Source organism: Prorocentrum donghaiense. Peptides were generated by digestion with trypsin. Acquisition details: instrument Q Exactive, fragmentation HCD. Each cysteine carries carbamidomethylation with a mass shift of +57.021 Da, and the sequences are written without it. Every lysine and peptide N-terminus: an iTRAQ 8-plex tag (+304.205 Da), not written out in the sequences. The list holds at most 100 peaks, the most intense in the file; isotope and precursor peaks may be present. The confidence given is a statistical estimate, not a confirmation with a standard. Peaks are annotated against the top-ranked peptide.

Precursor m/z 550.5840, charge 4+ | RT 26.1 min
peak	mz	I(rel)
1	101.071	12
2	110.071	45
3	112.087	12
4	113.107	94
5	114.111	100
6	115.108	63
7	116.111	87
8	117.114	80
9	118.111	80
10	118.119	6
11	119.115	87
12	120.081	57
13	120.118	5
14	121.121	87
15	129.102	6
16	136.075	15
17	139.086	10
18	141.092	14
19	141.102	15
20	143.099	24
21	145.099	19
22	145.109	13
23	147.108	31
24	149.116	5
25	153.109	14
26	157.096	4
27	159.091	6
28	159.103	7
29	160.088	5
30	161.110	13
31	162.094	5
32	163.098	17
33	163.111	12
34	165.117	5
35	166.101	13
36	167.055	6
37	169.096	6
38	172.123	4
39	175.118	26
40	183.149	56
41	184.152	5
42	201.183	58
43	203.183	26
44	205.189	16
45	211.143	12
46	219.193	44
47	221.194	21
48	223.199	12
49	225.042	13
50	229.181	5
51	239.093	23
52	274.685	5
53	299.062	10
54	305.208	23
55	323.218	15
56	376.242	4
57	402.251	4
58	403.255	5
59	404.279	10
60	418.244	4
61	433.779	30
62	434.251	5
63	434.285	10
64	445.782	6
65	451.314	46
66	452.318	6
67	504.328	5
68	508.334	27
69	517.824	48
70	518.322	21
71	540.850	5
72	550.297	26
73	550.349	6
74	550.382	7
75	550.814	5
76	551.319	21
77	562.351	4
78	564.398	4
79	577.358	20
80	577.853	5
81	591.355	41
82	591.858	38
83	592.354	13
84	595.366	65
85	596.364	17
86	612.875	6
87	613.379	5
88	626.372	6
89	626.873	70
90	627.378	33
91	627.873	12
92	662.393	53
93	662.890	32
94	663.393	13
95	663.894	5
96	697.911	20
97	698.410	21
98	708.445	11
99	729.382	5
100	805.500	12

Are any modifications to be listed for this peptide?
None.

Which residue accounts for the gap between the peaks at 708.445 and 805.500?
A difference of 97.055 is observed; it matches proline (P), residue mass 97.053.

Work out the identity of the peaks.
  451.314 y(1)
  508.334 y(2)
  595.366 y(3)
  708.445 y(4)
  805.500 y(5)
  403.255 y(5)++
  434.251 b(1)
  433.779 b(2)++
  517.824 b(4)++
  591.355 b(5)++
  626.873 b(6)++
  662.393 b(7)++
  697.911 b(8)++
  577.358 y(3)-H2O
  305.208 whole tag
  113.107 tag reporter
  114.111 tag reporter
  115.108 tag reporter
  116.111 tag reporter
  117.114 tag reporter
  118.111 tag reporter
  118.119 tag reporter
  119.115 tag reporter
  120.118 tag reporter
  121.121 tag reporter
  434.285 b(2)++ 13C
  452.318 y(1) 13C
  518.322 b(4)++ 13C
  591.858 b(5)++ 13C
  592.354 b(5)++ 13C2
  596.364 y(3) 13C
  627.378 b(6)++ 13C
  627.873 b(6)++ 13C2
  662.890 b(7)++ 13C
  663.393 b(7)++ 13C2
  663.894 b(7)++ 13C3
  698.410 b(8)++ 13C

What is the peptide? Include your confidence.
  EKPAFAAAPISGK | very high

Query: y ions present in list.
y1, y2, y3, y4 and y5.

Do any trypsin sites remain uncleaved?
The peptide contains none.

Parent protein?
D-isomer specific 2-hydroxyacid dehydrogenase NAD-binding domain-containing protein (PCOR1329_LOCUS80865, A0ABN9XXY3, Prorocentrum cordatum), residues 205 to 217.

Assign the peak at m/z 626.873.
m/z 626.873 represents b(6)++, namely the first 6 residues (EKPAFA), charge 2+.